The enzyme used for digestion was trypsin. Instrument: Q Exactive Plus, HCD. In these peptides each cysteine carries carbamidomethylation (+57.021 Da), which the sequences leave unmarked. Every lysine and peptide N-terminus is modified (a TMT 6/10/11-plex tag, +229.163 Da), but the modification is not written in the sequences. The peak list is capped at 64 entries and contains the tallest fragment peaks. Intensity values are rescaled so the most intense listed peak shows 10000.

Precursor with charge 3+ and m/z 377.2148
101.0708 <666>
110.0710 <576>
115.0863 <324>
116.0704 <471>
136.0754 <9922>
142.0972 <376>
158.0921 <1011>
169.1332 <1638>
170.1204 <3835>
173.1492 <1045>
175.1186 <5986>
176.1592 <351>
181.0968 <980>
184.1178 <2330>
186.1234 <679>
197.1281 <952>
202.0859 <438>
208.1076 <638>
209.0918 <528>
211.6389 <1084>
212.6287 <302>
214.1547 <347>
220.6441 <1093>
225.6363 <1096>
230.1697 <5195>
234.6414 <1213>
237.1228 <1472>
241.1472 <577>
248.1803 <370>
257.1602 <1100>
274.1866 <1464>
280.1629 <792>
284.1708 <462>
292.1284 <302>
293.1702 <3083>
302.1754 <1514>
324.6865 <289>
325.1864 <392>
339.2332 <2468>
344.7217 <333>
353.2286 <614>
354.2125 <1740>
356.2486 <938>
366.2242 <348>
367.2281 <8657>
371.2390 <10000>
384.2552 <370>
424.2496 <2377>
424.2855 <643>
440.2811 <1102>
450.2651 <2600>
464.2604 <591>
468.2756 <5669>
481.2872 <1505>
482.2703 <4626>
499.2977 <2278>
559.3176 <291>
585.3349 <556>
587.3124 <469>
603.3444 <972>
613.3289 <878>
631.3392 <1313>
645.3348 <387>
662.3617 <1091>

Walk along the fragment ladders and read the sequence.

With m/z 377.2148 and charge 3+, the precursor has a neutral mass of 1128.623 Da.

From the C-terminus, the y series, with water plus one proton (19.018) as its origin:
y1 175.1186: +156.1008 = R
y2 274.1866: +99.0680 = V
y3 371.2390: +97.0524 = P
y4 499.2977: +128.0587 = Q
y5 662.3617: +163.0640 = Y
Last y ion to whole peptide (MH+): 467.27 = possibly H + T, after taking off the terminal +229.16 (order not shown)

b series | from N-terminus | start H+ (1.007):
b1 367.2281: +366.2208 = H with the terminal +229.16
b2 468.2756: +101.0475 = T
b3 631.3392: +163.0636 = Y

The matching peptide is HTYQPVR; 1128.624 Da is its calculated mass.

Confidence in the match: 99%
Fragment ions: 371.2390 -> y3, 136.0754 -> Y immonium, 367.2281 -> b1, 175.1186 -> y1, 468.2756 -> b2, 230.1697 -> tag ion, 482.2703 -> y4-NH3, 450.2651 -> b2-H2O, 339.2332 -> a1, 184.1178 -> b1^2, 499.2977 -> y4, 354.2125 -> y3-NH3, 169.1332 -> int(PV-CO), 481.2872 -> y4-H2O, 274.1866 -> y2, 631.3392 -> b3, 234.6414 -> b2^2, 440.2811 -> a2, 257.1602 -> y2-NH3, 225.6363 -> b2-H2O^2, 662.3617 -> y5, 158.0921 -> y1-NH3, 603.3444 -> a3, 197.1281 -> int(PV), 613.3289 -> b3-H2O, 186.1234 -> y3^2, 101.0708 -> Q immonium, 353.2286 -> y3-H2O, 110.0710 -> H immonium, 325.1864 -> int(QPV), 645.3348 -> y5-NH3, 292.1284 -> int(YQ)